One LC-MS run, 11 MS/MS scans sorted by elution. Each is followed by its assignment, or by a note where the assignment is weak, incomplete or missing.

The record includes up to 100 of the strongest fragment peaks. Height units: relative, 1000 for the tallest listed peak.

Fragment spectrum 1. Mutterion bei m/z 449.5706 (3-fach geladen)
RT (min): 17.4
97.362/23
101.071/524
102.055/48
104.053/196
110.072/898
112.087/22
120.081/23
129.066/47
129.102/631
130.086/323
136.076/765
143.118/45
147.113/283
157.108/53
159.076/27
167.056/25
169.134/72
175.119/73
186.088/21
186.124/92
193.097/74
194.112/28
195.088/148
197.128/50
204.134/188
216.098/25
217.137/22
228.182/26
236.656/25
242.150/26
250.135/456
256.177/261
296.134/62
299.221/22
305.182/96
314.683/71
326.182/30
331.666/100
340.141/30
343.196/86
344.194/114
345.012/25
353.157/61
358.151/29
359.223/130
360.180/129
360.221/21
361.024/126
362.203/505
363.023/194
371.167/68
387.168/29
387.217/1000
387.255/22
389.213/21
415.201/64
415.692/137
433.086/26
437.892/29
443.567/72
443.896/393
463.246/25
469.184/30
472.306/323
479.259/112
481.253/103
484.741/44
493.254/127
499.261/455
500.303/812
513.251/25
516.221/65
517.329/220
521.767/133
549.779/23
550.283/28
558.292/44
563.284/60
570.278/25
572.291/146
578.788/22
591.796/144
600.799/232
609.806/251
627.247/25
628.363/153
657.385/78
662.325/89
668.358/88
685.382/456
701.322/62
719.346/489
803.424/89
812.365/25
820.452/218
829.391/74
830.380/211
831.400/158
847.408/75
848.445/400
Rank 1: RVMIQGYHGTGK (secure, 99%)
Elemental formula: C58H95N19O16S; Mass error: -1.9 ppm; Matched intensity: 84%; Measured neutral mass: 1345.690 Da; Residues the ladder does not order: R1-V2
Fragment assignments: b3 (387.217), immonium H (110.072), b4 (500.303), immonium Y (136.076), y1-18 (129.102), immonium Q (101.071), y4 (362.203), y7 (719.346), y5^2 (250.135), b6 (685.382), y5 (499.261), b7 (848.445), p-17^3 (443.896), a4 (472.306), y1-17 (130.086), y1 (147.113), b2 (256.177), b11^2 (600.799), a7 (820.452), y8-17 (830.380), immonium M (104.053), y2 (204.134), b5 (628.363), int. HG (195.088), b10^2 (572.291), b11-18^2 (591.796), y8-17^2 (415.692), b9^2 (521.767), a3 (359.223), y7^2 (360.180), b8^2 (493.254), y4-18 (344.194), y5-18 (481.253), y6^2 (331.666), y3 (305.182), y2-18 (186.124), y6 (662.325), b6-17 (668.358), b6^2 (343.196), a6 (657.385), y8 (847.408), y8-18 (829.391), p-18^3 (443.567), b5^2 (314.683), y8-18^2 (415.201), int. HGT (296.134), int. HGTG (353.157), b10-18^2 (563.284), b8-17^2 (484.741), int. GYH (358.151), b3^2 (194.112), int. GT (159.076), a2 (228.182), int. IQ (242.150), int. GTG (216.098), b9-17^2 (513.251), b2-17^2 (120.081), immonium R-17 (112.087), int. QG (186.088)

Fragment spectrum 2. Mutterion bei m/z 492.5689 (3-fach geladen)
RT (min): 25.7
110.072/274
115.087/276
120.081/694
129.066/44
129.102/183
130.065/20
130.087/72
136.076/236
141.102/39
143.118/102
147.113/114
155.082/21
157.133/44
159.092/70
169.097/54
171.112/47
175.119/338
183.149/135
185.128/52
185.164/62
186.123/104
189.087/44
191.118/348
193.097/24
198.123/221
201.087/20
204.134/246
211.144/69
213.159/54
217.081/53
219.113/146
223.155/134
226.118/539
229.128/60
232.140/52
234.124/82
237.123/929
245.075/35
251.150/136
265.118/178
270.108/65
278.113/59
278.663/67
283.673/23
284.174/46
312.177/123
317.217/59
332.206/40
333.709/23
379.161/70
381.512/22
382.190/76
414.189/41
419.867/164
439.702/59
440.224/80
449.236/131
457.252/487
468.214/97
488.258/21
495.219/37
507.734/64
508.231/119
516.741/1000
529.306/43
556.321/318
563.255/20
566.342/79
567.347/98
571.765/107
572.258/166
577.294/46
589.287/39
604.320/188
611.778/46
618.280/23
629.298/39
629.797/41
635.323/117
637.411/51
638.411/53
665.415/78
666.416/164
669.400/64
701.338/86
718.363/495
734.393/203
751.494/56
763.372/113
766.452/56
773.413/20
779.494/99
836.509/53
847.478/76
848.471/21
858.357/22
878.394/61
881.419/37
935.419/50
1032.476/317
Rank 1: FAPQPGDWQHHR (secure, 99%)
Elemental formula: C67H90N22O17; Mass error: -0.4 ppm; Matched intensity: 37%; Measured neutral mass: 1474.685 Da; Residues the ladder does not order: F1-A2, P3-Q4
Fragment assignments: y8^2 (516.741), immonium F (120.081), a2 (191.118), y1 (175.119), y8 (1032.476), immonium H (110.072), y9-17^2 (572.258), y10^3 (419.867), b2 (219.113), y3 (449.236), y2 (312.177), y8-17^2 (508.231), y5 (763.372), y9-18^2 (571.765), y7^2 (468.214), y5^2 (382.190), immonium W (159.092), int. PGD (270.108), y8-18^2 (507.734), y6 (878.394), y6^2 (439.702), y7 (935.419), y4 (577.294), y10^2 isotope (629.797), y10^2 (629.298), int. PQPGD (495.219)
Likely interfering peptide: HLVFGAGQR [z=2] - b2 (251.150), y5 (488.258), y6 (635.323), y7 (734.393), y8 (847.478)

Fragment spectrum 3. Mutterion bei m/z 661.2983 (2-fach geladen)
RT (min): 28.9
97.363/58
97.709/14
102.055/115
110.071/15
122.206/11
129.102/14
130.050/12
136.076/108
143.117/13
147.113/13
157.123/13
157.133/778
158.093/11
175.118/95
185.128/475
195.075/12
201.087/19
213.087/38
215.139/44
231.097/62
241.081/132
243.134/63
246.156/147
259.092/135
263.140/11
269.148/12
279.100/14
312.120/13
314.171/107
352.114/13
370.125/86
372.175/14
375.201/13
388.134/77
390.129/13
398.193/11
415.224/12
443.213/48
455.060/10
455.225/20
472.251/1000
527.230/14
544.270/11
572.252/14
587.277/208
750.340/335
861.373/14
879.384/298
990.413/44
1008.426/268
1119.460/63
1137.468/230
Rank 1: ALEEEYDPEAR (secure, 99%)
Elemental formula: C56H84N14O23; Mass error: -1.0 ppm; Matched intensity: 94%; Measured neutral mass: 1320.582 Da; Residues the ladder does not order: A1-L2
Fragment assignments: y4 (472.251), a2 (157.133), b2 (185.128), y6 (750.340), y7 (879.384), y8 (1008.426), y9 (1137.468), y5 (587.277), y2 (246.156), int. EE (259.092), int. EE-18 (241.081), immonium E (102.055), immonium Y (136.076), b3 (314.171), y1 (175.118), int. EEE-18 (370.125), int. EEE (388.134), y9-18 (1119.460), int. LE (243.134), int. EE-28 (231.097), b4 (443.213), int. LE-28 (215.139), y8-18 (990.413), int. DP (213.087), y4-17 (455.225), int. EA (201.087), int. LEE (372.175), y7-18 (861.373), b5 (572.252), y3 (375.201), y1-17 (158.093)

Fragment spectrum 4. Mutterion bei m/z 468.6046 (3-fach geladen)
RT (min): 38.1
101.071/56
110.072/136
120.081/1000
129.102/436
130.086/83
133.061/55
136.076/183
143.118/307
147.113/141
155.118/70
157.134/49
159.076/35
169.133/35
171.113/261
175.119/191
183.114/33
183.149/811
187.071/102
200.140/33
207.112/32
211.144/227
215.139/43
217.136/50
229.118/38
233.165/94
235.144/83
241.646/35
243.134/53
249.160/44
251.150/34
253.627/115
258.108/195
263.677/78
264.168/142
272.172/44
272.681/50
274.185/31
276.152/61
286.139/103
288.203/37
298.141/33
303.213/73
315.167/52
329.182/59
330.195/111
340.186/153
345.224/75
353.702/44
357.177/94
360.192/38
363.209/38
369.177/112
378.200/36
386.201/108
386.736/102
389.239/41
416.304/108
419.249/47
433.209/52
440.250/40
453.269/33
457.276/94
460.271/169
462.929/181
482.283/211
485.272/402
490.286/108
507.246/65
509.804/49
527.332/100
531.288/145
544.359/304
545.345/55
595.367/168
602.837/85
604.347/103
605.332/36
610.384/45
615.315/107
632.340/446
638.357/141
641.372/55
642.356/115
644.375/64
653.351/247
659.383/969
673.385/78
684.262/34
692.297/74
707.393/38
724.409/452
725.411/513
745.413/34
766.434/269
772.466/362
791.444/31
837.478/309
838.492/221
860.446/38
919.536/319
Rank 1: KADAVFIDQIRK (secure, 99%)
Elemental formula: C63H106N18O18; Mass error: -0.9 ppm; Matched intensity: 55%; Measured neutral mass: 1402.792 Da; Residues the ladder does not order: Q9-I10
Fragment assignments: immonium F (120.081), y5 (659.383), b6 (632.340), y1-18 (129.102), b5 (485.272), y6 (772.466), y7 (919.536), int. AV-28 (143.118), y4 (544.359), int. AV (171.113), int. ADA (258.108), p-17^3 (462.929), y7^2 (460.271), y4-17^2 (264.168), y11^2 (638.357), y1 (147.113), y5-17 (642.356), b4-17 (369.177), y5^2 (330.195), b4 (386.201), b6-17 (615.315), int. DAV (286.139), a6 (604.347), y6^2 (386.736), int. AD (187.071), y4-17 (527.332), a5 (457.276), int. IDQ (357.177), y10^2 (602.837), y1-17 (130.086), y2 (303.213), immonium Q (101.071), y5-18 (641.372), int. DAVF (433.209), b3 (315.167), y4^2 (272.681), y8^2 (509.804), int. ID (229.118), b8 (860.446), int. AD-28 (159.076), b3-17 (298.141), b2-17 (183.114), b2 (200.140)

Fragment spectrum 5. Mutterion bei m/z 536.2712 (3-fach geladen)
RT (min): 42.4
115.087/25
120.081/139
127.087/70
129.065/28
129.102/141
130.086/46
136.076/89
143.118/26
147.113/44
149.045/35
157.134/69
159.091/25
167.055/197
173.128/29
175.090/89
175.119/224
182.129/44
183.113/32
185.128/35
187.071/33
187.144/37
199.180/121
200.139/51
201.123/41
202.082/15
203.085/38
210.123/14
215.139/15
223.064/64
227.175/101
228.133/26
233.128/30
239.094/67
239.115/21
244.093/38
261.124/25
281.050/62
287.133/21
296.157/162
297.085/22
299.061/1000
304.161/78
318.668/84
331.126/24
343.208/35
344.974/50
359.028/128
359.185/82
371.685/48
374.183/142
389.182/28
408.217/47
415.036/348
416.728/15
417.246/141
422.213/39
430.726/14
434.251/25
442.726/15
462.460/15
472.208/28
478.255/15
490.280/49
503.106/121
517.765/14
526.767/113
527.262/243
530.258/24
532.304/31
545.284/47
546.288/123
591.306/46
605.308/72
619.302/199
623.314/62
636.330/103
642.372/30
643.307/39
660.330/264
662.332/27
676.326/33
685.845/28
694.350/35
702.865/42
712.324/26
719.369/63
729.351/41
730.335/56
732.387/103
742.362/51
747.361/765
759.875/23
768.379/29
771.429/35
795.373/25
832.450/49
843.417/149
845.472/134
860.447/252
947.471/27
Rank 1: AMRPYQLSNELER (secure, 99%)
Elemental formula: C68H111N21O22S; Mass error: -1.0 ppm; Matched intensity: 39%; Measured neutral mass: 1605.792 Da; Residues the ladder does not order: P4-Y5
Fragment assignments: b6 (747.361), y5 (660.330), b7 (860.447), y1 (175.119), b5 (619.302), b7-17 (843.417), b6^2 (374.183), y3 (417.246), y4 (546.288), immonium Y (136.076), a2 (175.090), b3 (359.185), y2 (304.161), a6 (719.369), b6-17 (730.335), a7 (832.450), int. RPYQ (545.284), a5 (591.306), y11^2 (702.865), b6-18 (729.351), y5-17 (643.307), b7-17^2 (422.213), b2 (203.085), y11-17^2 (694.350), y12^2 (768.379), int. PYQ (389.182), b8 (947.471), int. SNE (331.126), y12-17^2 (759.875), y2-17 (287.133), b7^2 (430.726)

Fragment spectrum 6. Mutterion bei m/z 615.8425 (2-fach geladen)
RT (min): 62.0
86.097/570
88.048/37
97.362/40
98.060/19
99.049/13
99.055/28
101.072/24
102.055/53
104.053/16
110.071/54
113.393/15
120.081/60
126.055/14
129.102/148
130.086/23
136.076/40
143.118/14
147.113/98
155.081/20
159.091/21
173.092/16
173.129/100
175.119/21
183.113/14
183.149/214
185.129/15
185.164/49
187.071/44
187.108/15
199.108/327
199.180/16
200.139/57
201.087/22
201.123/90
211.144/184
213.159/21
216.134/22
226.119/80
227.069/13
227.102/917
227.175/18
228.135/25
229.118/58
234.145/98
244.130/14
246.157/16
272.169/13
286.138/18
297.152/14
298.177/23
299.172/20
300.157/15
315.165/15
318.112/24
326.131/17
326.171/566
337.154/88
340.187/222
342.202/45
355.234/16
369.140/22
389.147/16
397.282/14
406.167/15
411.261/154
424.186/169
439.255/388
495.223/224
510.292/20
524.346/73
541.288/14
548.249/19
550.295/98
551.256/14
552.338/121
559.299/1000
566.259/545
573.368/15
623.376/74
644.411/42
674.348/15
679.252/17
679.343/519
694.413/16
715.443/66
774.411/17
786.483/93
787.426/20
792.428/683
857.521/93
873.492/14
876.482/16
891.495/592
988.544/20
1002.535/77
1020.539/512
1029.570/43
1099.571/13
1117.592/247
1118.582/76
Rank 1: IPEVLIAASCSK (favoured, 70%); or LPEVLIAASCSK (outside chance, 15%)
Leucine and isoleucine cannot be told apart here.
Measured neutral mass: 1229.670 Da
Fragment assignments (first sequence): y11^2 (559.299), int. PE (227.102), y8 (792.428), y9 (891.495), immonium L/I (86.097), int. PEV (326.171), y6 (566.259), y7 (679.343), y10 (1020.539), b4 (439.255), int. PE-28 (199.108), y11 (1117.592), y5 (495.223), b3 (340.187), a2 (183.149), b2 (211.144), y4 (424.186), a4 (411.261), y1-18 (129.102), b5 (552.338), y1 (147.113), y2 (234.145), y11-18^2 (550.295), int. EV-28 (201.123), y3 (337.154), y10-18 (1002.535), int. PEVLIA (623.376), a5 (524.346), int. EV (229.118), immonium E (102.055), int. VL-28 (185.164), int. EVL (342.202), y1-17 (130.086), y2-18 (216.134), int. VL (213.159), y6-18 (548.249), int. LI (227.175), y8-18 (774.411), int. LI-28 (199.180), int. IA (185.129), int. VLIA (397.282), y9-18 (873.492), y11-18 (1099.571)

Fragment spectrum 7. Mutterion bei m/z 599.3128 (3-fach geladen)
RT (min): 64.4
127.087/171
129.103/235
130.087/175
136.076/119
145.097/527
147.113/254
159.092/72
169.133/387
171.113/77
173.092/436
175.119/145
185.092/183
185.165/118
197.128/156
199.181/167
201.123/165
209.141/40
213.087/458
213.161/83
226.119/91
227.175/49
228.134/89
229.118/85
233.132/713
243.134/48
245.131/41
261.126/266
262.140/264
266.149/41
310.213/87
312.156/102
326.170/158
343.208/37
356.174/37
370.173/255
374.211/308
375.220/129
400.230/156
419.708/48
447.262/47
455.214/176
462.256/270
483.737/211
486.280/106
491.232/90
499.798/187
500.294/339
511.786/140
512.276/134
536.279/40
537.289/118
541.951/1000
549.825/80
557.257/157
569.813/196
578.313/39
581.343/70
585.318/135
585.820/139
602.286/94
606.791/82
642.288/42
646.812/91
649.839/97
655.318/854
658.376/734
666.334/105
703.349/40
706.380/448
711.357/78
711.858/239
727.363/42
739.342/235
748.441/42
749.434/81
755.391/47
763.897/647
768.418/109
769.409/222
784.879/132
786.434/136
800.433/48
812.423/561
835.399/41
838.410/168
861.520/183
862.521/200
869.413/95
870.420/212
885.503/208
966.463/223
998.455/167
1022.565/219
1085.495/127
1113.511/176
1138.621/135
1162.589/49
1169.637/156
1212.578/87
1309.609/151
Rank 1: ATPDLEFHVQPVSLDK (secure, 99%)
Elemental formula: C81H126N20O26; Mass error: +0.8 ppm; Matched intensity: 43%; Measured neutral mass: 1794.917 Da; Residues the ladder does not order: A1-T2, P11-V12
Fragment assignments: y14^3 (541.951), y6 (658.376), y13^2 (763.897), y14^2 (812.423), a2 (145.097), y12^2 (706.380), b2 (173.092), y4 (462.256), y2 (262.140), y1 (147.113), int. PDLEFH (739.342), y1-18 (129.103), y7-17 (769.409), y9 (1022.565), y8 (885.503), int. PDLE (455.214), y1-17 (130.087), int. PDL (326.170), y10 (1169.637), y9^2 (511.786), y10^2 isotope (585.820), y7 (786.434), y10^2 (585.318), y3 (375.220), y7-18 (768.418), y11^2 (649.839), int. PDLEF (602.286), b13^2 (711.357)
Likely interfering peptide: M[Oxidation]IILPVDQGFEHGPAR [z=3] - y1 (175.119), b2 (261.126), y3 (343.208), b3 (374.211), y4 (400.230), y5 (537.289), y6 (666.334), y8 (870.420), y10 (1113.511), y11 (1212.578)

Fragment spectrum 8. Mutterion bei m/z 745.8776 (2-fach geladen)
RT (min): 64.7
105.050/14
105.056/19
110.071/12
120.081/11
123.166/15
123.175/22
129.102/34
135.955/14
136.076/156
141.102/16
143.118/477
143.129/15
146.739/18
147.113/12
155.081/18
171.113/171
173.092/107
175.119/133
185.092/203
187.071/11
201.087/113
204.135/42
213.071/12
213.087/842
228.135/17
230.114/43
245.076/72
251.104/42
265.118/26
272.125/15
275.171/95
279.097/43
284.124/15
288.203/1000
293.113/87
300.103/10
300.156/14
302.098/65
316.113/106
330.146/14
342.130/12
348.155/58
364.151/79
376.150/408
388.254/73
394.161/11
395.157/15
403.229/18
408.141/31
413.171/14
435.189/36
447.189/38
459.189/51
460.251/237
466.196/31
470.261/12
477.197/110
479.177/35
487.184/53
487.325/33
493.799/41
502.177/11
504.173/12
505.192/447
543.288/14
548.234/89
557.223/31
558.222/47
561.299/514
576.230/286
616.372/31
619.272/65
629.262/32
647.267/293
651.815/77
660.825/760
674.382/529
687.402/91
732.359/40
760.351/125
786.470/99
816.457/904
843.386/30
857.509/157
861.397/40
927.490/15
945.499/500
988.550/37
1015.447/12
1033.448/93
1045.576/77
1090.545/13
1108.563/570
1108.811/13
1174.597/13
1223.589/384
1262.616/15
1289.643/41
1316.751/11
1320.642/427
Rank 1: AVPDYEAALTGDIR (secure, 99%)
Elemental formula: C65H103N17O23; Mass error: -0.4 ppm; Matched intensity: 78%; Measured neutral mass: 1489.741 Da; Residues the ladder does not order: A1-V2
Fragment assignments: y2 (288.203), y8 (816.457), int. PD (213.087), y12^2 (660.825), y10 (1108.563), y6 (674.382), y5 (561.299), y9 (945.499), a2 (143.118), int. PDYE (505.192), y12 (1320.642), int. PDY (376.150), y11 (1223.589), int. PDYEAA (647.267), int. PDYEA (576.230), y4 (460.251), int. PD-28 (185.092), b2 (171.113), immonium Y (136.076), y1 (175.119), int. YE (293.113), int. YEA (364.151), y12-18^2 (651.815), int. DY (279.097), int. DY-28 (251.104), int. YEAA (435.189), int. DYEA (479.177), int. DYE (408.141), int. YE-28 (265.118), y3 (403.229), int. EAA (272.125), y9-18 (927.490), y5-18 (543.288), y10-18 (1090.545)
Likely interfering peptide: AEDEGMAVAEVIAGK [z=2] - y1 (147.113), b2 (201.087), y2 (204.135), y3 (275.171), b3 (316.113), y4 (388.254), y5 (487.325), b5 (502.177), y7 (687.402), y8 (786.470), y9 (857.509), y10 (988.550), y11 (1045.576), y13 (1289.643)

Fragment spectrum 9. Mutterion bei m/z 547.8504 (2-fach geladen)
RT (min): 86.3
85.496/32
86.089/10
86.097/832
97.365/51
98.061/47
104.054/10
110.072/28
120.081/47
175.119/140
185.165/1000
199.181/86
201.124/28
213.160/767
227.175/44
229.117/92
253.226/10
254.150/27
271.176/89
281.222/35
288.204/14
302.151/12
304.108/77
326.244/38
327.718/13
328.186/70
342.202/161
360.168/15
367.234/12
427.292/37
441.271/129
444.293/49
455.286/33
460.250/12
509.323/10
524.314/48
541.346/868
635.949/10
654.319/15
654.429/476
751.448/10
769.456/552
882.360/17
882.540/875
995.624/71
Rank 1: VLLDLPGVLR (secure, 99%)
Elemental formula: C51H91N13O13; Mass error: +0.3 ppm; Matched intensity: 92%; Measured neutral mass: 1093.686 Da; Residues the ladder does not order: G7-V8
Fragment assignments: a2 (185.165), y8 (882.540), y5 (541.346), immonium L/I (86.097), b2 (213.160), y7 (769.456), y6 (654.429), int. LLD (342.202), y1 (175.119), b4 (441.271), int. LD (229.117), y5^2 (271.176), int. LL-28 (199.181), y9 (995.624), y4 (444.293), y5-17 (524.314), int. LL (227.175), b3 (326.244), int. LLDL (455.286), int. LD-28 (201.124), int. PGV (254.150), y2 (288.204), y6^2 (327.718), int. LPGV (367.234), y7-18 (751.448)

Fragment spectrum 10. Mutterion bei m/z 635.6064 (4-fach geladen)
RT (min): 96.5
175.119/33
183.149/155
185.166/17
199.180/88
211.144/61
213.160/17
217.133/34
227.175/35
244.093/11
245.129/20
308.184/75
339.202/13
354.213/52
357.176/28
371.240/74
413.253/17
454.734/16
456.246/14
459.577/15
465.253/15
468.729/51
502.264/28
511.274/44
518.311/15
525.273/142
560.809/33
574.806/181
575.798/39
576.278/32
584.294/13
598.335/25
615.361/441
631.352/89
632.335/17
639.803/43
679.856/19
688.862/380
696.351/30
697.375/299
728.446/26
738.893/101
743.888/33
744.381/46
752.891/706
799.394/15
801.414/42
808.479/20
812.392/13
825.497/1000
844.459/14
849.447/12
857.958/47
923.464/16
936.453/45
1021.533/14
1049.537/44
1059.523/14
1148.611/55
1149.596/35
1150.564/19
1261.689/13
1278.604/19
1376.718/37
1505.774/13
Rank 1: LIEDGRDHLVLDQPLPLPFPVR (secure, 99%)
Elemental formula: C117H187N31O32; Mass error: +0.3 ppm; Matched intensity: 84%; Measured neutral mass: 2538.396 Da; Residues the ladder does not order: E3-D7, P20-V21
Fragment assignments: y7 (825.497), b13^2 (752.891), y5 (615.361), b12^2 (688.862), b10^2 (574.806), int. PL-28 (183.149), b9^2 (525.273), b11^2 (631.352), a2 (199.180), y5^2 (308.184), y3 (371.240), int. PL (211.144), b10 (1148.611), y3-17 (354.213), b8^2 (468.729), b15^2 (857.958), b13-17^2 (744.381), b8 (936.453), b9 (1049.537), b14^2 (801.414), b12 (1376.718), b2 (227.175), int. PF-28 (217.133), y1 (175.119), b13-18^2 (743.888), b13^3 (502.264), int. LDQ (357.176), y6 (728.446), y5-17 (598.335), y7-17 (808.479), int. PF (245.129), b12-18^2 (679.856), int. LV (213.160), y7^2 (413.253), int. LV-28 (185.166), b7 (799.394), b12^3 (459.577), y4 (518.311), int. VLDQ (456.246), b11 (1261.689), int. QPL (339.202), b15-17^2 (849.447), int. DQ (244.093)

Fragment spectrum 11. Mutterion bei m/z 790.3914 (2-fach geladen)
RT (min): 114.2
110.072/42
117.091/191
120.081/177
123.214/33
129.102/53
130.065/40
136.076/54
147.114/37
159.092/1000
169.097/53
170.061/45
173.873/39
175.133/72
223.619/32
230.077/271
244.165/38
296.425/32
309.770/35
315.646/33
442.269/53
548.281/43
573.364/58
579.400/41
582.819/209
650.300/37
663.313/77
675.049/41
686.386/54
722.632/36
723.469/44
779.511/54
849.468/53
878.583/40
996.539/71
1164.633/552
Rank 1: DNWPAFFEAILEK (secure, 99%)
Elemental formula: C76H106N16O21; Mass error: -2.3 ppm; Matched intensity: 70%; Measured neutral mass: 1578.768 Da; Residues the ladder does not order: D1-N2, P4-A5, F7-E8, A9-E12
Fragment assignments: immonium W (159.092), y10 (1164.633), b2 (230.077), y10^2 (582.819), immonium F (120.081), int. PAFFEA (663.313), y8 (996.539), y5 (573.364), y7 (849.468), int. PA (169.097), y1-18 (129.102), y1 (147.114)

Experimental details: The sample analysed here came from Paracoccus denitrificans SD1. Conditions of this sample: material: cells. Proteins were digested with trypsin. Instrument: Orbitrap Exploris 480, HCD.